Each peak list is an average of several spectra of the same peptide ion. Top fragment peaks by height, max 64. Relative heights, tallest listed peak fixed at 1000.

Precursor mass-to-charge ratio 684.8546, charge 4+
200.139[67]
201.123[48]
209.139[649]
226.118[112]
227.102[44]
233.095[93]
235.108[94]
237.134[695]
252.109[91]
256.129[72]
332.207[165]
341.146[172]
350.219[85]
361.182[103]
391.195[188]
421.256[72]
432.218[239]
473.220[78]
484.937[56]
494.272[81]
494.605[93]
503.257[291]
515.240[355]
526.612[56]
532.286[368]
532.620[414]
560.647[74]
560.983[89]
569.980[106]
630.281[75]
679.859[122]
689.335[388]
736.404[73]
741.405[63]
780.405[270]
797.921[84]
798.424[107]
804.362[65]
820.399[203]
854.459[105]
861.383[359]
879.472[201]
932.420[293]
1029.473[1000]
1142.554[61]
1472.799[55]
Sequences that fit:
1. HVLASNKLEHTLHNLPAGDWAAGER [99%]
PTMs: none
Chemical formula: C120H186N38O36
Monoisotopic mass: 2735.3892 Da
Cleavages seen: 13 of 24
Source protein: Hydroxypyruvate isomerase (hyi, P30147)
Explained peaks: 361.182 -> y3 | 432.218 -> y4 | 503.257 -> y5 | 689.335 -> y6 | 804.362 -> y7 | 861.383 -> y8 | 932.420 -> y9 | 1029.473 -> y10 | 515.240 -> y10²⁺ | 1142.554 -> y11 | 237.134 -> b2 | 350.219 -> b3 | 421.256 -> b4 | 494.272 -> b13³⁺ | 797.921 -> b14²⁺ | 532.286 -> b14³⁺ | 854.459 -> b15²⁺ | 569.980 -> b15³⁺ | 332.207 -> b3-H2O | 209.139 -> a2 | 226.118 -> int PAG | 252.109 -> int HN | 341.146 -> int PAGD | 494.605 -> b13³⁺ iso1 | 532.620 -> b14³⁺ iso1 | 798.424 -> b14²⁺ iso1

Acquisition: Source organism: Escherichia coli. Fragmentation type: HCD.